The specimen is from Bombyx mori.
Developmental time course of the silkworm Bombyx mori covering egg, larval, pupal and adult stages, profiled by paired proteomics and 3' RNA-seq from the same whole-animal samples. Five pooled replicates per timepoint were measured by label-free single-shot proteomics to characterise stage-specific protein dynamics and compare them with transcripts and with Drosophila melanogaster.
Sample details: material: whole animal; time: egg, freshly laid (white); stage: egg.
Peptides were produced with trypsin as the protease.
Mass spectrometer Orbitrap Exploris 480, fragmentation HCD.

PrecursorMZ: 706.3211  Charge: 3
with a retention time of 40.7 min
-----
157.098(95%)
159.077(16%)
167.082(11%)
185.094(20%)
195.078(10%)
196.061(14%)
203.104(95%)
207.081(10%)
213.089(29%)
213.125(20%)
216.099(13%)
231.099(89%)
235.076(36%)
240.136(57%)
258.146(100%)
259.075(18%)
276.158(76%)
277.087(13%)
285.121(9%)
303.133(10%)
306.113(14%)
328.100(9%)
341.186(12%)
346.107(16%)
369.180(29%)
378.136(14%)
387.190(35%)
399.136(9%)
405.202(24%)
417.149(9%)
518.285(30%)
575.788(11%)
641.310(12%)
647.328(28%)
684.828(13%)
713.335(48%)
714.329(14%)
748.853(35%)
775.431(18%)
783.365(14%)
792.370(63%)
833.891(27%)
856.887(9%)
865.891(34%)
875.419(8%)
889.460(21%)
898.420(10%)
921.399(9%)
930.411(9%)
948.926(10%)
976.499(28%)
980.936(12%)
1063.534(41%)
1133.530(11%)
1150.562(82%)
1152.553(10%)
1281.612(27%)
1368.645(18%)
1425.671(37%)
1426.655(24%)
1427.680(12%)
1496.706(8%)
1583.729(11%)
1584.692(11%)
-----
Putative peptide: GVTEM(+15.99)SAGSMSSSNKELEEK (0.99)
Calculated monoisotopic mass: 2115.9300 Da
Share of listed intensity explained: 86%
Bonds covered: 17 of 19
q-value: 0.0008
Taxon: Bombyx mori
Order not shown by the fragments: G1-V2, E19-K20
Ion assignments:
276.16,y2
405.20,y3
203.10,y3^2+
518.29,y4
647.33,y5
775.43,y6
889.46,y7
976.50,y8
1063.53,y9
1150.56,y10
575.79,y10^2+
1281.61,y11
641.31,y11^2+
1368.65,y12
684.83,y12^2+
1425.67,y13
713.34,y13^2+
1496.71,y14
748.85,y14^2+
1583.73,y15
792.37,y15^2+
865.89,y16^2+
930.41,y17^2+
980.94,y18^2+
157.10,b2
258.15,b3
387.19,b4
856.89,b17^2+
921.40,b18^2+
1133.53,y10-NH3
783.37,y15-H2O^2+
833.89,y16-CH4SO^2+
240.14,b3-H2O
369.18,b4-H2O
159.08,int SA
207.08,int M(+15.99)S-CO
213.09,int TE-H2O
216.10,int SAG
231.10,int TE
235.08,int M(+15.99)S
259.08,int EM(+15.99)-H2O
277.09,int EM(+15.99)
303.13,int SAGS
306.11,int M(+15.99)SA
378.14,int TEM(+15.99)